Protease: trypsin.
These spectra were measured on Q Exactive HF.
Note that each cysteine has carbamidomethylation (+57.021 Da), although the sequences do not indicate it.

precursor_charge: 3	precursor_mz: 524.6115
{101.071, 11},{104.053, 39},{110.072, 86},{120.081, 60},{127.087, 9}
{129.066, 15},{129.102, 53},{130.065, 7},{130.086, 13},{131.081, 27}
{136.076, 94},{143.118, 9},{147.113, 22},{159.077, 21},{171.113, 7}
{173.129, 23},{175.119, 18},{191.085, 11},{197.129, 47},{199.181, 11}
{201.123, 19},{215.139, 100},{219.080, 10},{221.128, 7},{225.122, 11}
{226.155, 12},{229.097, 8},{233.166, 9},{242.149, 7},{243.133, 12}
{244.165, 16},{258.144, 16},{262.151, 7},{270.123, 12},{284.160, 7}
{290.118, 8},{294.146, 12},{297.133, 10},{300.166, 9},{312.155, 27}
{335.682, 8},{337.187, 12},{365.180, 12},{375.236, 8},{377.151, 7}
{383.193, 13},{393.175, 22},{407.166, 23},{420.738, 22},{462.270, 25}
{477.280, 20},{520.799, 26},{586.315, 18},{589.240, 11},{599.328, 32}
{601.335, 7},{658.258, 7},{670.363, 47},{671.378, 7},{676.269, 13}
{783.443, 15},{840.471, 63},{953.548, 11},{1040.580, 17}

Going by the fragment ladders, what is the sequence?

Precursor neutral mass is 1570.813 Da (m/z 524.6115, charge state 3+).

y series read C-terminus first; origin at water plus a proton (19.018):
y1 175.119: +156.101 = R
y2 262.151: +87.032 = S
y3 375.236: +113.085 = L/I
y4 462.270: +87.034 = S
y5 599.328: +137.058 = H
y6 670.363: +71.035 = A
y7 783.443: +113.080 = L/I
y8 840.471: +57.028 = G
y9 953.548: +113.077 = L/I
y10 1040.580: +87.032 = S
End of the y ladder to MH+: 531.24 = a stretch that the mass alone does not identify

Reading, N- to C-terminus: [gap 531.24]SLGLAHSLSR (unresolved stretches are given as masses). Any L could be I.

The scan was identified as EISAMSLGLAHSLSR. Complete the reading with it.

EISAM accounts for the 531.24 gap (calc. 531.236).
Total: 1570.814 Da calculated, 1570.813 Da from the precursor.

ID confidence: confident, 99%
Assignments: imm(M) at 104.053, imm(H) at 110.072, internal SA-CO at 131.081, internal LG-CO at 143.118, internal SA at 159.077, internal LG at 171.113, internal IS-CO at 173.129, y(1) at 175.119, internal MS-CO at 191.085, internal IS at 201.123, a(2) at 215.139, internal MS at 219.080, b(2)-H2O at 225.122, internal GLA at 242.149, b(2) at 243.133, internal SLG at 258.144, y(2) at 262.151, internal SAM at 290.118, y(5)²⁺ at 300.166, b(3)-H2O at 312.155, y(6)²⁺ at 335.682, y(3) at 375.236, internal SAMS at 377.151, b(4)-H2O at 383.193, y(8)²⁺ at 420.738, y(4) at 462.270, y(9)²⁺ at 477.280, y(10)²⁺ at 520.799, y(11)²⁺ at 586.315, y(5) at 599.328, y(6) at 670.363, y(7) at 783.443, y(8) at 840.471, y(9) at 953.548, y(10) at 1040.580